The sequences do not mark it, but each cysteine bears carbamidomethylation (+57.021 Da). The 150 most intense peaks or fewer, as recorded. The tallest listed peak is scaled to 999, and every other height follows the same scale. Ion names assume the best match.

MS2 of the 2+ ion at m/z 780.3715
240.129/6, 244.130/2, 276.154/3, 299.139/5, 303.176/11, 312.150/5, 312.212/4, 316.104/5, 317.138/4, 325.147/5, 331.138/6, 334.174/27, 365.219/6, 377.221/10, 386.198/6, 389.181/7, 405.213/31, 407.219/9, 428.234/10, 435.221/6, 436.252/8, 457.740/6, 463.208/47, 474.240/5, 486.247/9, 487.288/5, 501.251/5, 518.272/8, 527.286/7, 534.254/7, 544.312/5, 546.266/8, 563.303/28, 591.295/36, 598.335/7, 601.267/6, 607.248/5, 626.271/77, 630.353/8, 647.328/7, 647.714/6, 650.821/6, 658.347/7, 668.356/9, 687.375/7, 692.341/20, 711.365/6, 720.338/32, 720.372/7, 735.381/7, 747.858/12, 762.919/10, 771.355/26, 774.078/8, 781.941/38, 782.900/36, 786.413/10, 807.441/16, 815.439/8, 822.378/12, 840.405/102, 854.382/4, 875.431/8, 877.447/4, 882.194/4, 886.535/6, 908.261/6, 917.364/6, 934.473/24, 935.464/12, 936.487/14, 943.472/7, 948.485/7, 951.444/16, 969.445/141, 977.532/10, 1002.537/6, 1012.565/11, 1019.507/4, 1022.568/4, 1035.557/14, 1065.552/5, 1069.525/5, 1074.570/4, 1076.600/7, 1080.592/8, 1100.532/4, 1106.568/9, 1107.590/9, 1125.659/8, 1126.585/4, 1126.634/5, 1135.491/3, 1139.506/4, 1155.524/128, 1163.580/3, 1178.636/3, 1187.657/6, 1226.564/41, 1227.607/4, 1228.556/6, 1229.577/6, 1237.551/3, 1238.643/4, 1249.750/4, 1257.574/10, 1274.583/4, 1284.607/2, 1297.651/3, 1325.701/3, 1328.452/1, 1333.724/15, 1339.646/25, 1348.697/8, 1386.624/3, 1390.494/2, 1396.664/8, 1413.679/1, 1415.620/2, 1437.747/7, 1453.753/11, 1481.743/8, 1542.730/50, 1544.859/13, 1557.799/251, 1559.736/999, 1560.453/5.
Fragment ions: 303.176 y2 | 334.174 b3 | 377.221 a4 | 405.213 b4 | 463.208 y3 | 591.295 b5 | 626.271 y4 | 692.341 a6 | 720.338 b6 | 771.355 precursor-H2O++ | 840.405 y5 | 934.473 b7 | 951.444 y6-H2O | 969.445 y6 | 1155.524 y7 | 1226.564 y8 | 1257.574 b9 | 1339.646 y9 | 1396.664 y10 | 1559.736 precursor
Sequences that fit:
1) YGLAWEK(+86.04)YCQR, 0.90
Modifications: hydroxyisobutyrylation on K7; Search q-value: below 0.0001; Order not shown by the fragments: Q10-R11

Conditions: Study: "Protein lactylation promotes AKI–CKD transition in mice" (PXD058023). The sample under study is from Mus musculus. Sample details: material: kidney. The digest was prepared with trypsin. The data come from timsTOF Pro. Charge deconvolution was applied to those fragments whose charge was readable.